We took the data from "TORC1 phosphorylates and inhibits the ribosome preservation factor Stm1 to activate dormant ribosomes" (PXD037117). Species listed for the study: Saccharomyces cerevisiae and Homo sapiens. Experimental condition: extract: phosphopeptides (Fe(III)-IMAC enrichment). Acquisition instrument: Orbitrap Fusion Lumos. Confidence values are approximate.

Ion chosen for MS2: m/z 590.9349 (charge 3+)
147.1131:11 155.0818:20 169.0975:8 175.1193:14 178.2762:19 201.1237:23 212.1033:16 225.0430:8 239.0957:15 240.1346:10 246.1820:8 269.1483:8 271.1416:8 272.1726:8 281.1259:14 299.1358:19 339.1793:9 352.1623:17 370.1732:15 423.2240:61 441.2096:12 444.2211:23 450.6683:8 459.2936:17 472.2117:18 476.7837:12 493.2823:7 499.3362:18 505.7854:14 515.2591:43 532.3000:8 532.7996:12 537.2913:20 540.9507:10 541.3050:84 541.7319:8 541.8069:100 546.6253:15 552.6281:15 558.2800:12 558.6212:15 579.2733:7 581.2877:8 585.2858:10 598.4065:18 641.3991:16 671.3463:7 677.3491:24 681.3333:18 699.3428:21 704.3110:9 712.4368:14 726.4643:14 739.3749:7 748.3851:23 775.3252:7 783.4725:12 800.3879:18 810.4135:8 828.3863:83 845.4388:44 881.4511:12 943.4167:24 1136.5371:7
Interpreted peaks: 175.12 y1 | 537.29 y4 | 269.15 y4²⁺ | 775.33 y6 | 943.42 y8 | 472.21 y8²⁺ | 444.22 b4 | 515.26 b5 | 699.34 b7 | 828.39 b8 | 677.35 y6-H3PO4 | 339.18 y6-H3PO4²⁺ | 748.39 y7-H3PO4 | 845.44 y8-H3PO4 | 681.33 b7-H2O | 1136.54 b12-H3PO4 | 671.35 a7 | 800.39 a8 | 558.28 precursor-H3PO4³⁺ | 169.10 int AP | 240.13 int PAA | 558.62 precursor-H3PO4³⁺ M+1
Candidate: RTADAPSEPAAS(ph)PHQR - high
Calculated mass: 1769.7846 Da | Precursor error: -1.0 ppm | Share of listed intensity explained: 38% | Residues the ladder does not order: R1-D4, P6-S7, P9-A10, A11-S12, P13-Q15